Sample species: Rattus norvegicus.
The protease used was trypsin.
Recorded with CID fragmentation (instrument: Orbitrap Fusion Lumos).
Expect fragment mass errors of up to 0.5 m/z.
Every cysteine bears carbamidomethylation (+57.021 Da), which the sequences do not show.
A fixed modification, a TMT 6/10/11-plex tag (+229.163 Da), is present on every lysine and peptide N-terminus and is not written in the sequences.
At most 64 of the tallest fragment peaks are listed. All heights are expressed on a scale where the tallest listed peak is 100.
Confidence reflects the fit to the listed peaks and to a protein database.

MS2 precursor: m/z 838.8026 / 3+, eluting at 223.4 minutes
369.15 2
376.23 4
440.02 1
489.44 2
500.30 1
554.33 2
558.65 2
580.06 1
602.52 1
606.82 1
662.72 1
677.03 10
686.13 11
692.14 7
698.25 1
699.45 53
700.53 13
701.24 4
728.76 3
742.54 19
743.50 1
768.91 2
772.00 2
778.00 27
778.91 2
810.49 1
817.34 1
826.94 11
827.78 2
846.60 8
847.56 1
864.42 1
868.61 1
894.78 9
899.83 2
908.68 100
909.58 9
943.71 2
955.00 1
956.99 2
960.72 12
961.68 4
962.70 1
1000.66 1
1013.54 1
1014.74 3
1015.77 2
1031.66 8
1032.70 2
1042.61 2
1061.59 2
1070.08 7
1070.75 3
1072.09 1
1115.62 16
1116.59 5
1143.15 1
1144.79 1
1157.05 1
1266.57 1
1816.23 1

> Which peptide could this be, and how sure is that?
YHVEELDPSALANFPLLK, firm

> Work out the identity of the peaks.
[(376.23, "y1"), (489.44, "y2"), (677.03, "b10-H2O++"), (686.13, "b10++"), (699.45, "y4"), (742.54, "b11++"), (778.00, "b12++"), (846.60, "y5"), (847.56, "y5 iso1"), (908.68, "b14++"), (960.72, "y6"), (961.68, "y6 iso1"), (1014.74, "y7-NH3"), (1015.77, "y7-NH3 iso1"), (1031.66, "y7"), (1032.70, "y7 iso1"), (1070.08, "b17++"), (1115.62, "b7"), (1116.59, "b7 iso1")]

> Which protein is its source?
Glutathione S-transferase alpha-3 (Gsta3, P04904), residues 165 to 182.

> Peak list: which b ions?
b7, b10, b11, b12, b14 and b17.